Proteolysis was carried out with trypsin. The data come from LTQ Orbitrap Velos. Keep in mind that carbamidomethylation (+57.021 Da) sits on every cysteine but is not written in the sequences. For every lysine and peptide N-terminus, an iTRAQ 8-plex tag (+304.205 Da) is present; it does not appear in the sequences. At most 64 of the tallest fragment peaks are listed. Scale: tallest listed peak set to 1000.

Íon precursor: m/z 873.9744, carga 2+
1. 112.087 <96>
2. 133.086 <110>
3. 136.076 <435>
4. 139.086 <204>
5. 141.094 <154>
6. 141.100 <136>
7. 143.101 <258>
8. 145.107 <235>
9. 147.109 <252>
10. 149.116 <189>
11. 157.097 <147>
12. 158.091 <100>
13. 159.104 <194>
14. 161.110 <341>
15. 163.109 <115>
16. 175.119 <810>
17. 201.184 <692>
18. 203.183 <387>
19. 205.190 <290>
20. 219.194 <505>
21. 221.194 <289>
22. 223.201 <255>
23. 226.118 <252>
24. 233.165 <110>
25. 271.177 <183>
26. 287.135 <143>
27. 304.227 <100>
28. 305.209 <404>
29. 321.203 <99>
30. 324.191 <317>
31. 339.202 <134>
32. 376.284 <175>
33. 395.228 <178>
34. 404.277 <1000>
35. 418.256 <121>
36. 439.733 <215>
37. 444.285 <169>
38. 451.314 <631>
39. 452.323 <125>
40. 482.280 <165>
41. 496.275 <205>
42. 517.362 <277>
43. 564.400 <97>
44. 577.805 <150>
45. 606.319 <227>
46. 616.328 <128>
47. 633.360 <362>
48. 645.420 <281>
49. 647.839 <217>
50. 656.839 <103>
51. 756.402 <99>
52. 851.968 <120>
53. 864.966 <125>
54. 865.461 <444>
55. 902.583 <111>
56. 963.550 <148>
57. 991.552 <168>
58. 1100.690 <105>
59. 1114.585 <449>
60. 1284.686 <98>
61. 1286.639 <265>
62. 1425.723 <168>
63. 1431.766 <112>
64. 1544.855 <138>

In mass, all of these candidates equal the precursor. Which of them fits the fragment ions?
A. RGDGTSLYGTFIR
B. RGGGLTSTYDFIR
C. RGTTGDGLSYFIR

Best fit: A

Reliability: 99%
Identified fragments: 175.119 [y1], 756.402 [y6], 1114.585 [y10], 1286.639 [y12], 633.360 [b3], 439.733 [b6(2+)], 991.552 [b7], 496.275 [b7(2+)], 577.805 [b8(2+)], 606.319 [b9(2+)], 656.839 [b10(2+)], 158.091 [y1-NH3], 271.177 [y2-NH3], 616.328 [b3-NH3], 647.839 [b10-H2O(2+)], 963.550 [a7], 864.966 [precursor-H2O(2+)], 865.461 [precursor-NH3(2+)], 112.087 [imm. R-NH3], 136.076 [imm. Y], 305.209 [tag ion]